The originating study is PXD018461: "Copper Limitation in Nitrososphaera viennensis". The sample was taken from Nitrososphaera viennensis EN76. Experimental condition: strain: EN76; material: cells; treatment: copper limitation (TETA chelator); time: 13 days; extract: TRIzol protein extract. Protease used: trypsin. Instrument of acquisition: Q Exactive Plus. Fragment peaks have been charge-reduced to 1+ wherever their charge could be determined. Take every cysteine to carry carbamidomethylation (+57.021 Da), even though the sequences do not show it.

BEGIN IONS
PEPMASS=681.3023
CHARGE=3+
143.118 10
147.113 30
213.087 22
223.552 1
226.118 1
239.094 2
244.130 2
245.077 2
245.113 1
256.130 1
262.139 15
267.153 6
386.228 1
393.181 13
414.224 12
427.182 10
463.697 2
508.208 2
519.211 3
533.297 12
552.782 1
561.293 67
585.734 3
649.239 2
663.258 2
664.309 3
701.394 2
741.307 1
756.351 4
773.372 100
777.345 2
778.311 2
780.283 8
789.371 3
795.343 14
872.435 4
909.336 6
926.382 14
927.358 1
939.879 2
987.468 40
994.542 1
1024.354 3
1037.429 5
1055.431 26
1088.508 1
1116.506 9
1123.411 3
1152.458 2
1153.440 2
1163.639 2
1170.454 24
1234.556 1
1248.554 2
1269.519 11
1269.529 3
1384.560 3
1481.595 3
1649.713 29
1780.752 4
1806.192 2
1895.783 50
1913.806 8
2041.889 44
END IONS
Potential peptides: {"RAWFPDVDEMMRDMDK": "high, 99%"}
Intensity explained: 88% | Neutral mass: 2040.885 Da | Order not shown by the fragments: R1-W3
Interpreted peaks: 147.11 [y1]; 213.09 [PD internal]; 244.13 [y2-H2O]; 245.08 [DE internal]; 245.11 [y2-NH3]; 262.14 [y2]; 386.23 [a3]; 393.18 [y3]; 414.22 [b3]; 427.18 [PDVD internal]; 463.70 [y7^2]; 508.21 [y4]; 519.21 [y8-H2O^2]; 533.30 [a4]; 561.29 [b4]; 585.73 [y9^2]; 664.31 [y5]; 741.31 [y12^2]; 756.35 [b6-NH3]; 773.37 [b6]; 777.35 [y6-H2O]; 778.31 [y6-NH3]; 795.34 [y6]; 872.44 [b7]; 926.38 [y7]; 939.88 [b15-NH3^2]; 987.47 [b8]; 1037.43 [y8-H2O]; 1055.43 [y8]; 1088.51 [a9]; 1116.51 [b9]; 1152.46 [y9-H2O]; 1153.44 [y9-NH3]; 1170.45 [y9]; 1269.53 [y10]; 1384.56 [y11]; 1481.60 [y12]; 1649.71 [b13]; 1780.75 [b14]; 1895.78 [b15]; 2041.89 [parent]